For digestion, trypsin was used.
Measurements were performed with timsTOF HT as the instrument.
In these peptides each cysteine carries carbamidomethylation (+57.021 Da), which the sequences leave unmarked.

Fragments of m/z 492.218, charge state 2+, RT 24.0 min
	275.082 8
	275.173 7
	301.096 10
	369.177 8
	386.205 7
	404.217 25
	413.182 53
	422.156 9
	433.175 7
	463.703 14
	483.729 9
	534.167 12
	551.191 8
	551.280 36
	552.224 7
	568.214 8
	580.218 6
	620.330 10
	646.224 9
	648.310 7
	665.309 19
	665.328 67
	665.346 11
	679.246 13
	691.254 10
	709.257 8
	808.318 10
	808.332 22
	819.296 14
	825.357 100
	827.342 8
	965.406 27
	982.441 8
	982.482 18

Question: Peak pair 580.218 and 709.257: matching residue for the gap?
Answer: Spacing 129.039 -> glutamate (E), residue mass 129.043.

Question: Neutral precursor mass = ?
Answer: Mass (neutral) 982.421 Da, computed as (m/z − 1.00728) × 2.

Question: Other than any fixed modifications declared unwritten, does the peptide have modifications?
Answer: No, none.

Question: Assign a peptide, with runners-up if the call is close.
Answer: GTCNFEQK
Confidence in the match: 99%
Next best: n/a

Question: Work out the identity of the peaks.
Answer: 275.082 = int CN | 275.173 = y2 | 301.096 = b3-H2O | 386.205 = y3-H2O | 404.217 = y3 | 413.182 = y6²⁺ | 463.703 = y7²⁺ | 551.191 = int CNFE | 551.280 = y4 | 552.224 = a5 | 580.218 = b5 | 648.310 = y5-NH3 | 665.328 = y5 | 691.254 = b6-H2O | 709.257 = b6 | 808.332 = y6-NH3 | 819.296 = b7-H2O | 825.357 = y6

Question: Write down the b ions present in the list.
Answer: b5 and b6.

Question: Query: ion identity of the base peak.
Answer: Ion y6 is the peak at m/z 825.357: the last 6 residues (CNFEQK), charge 1+.

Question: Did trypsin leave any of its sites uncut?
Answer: Count: 0.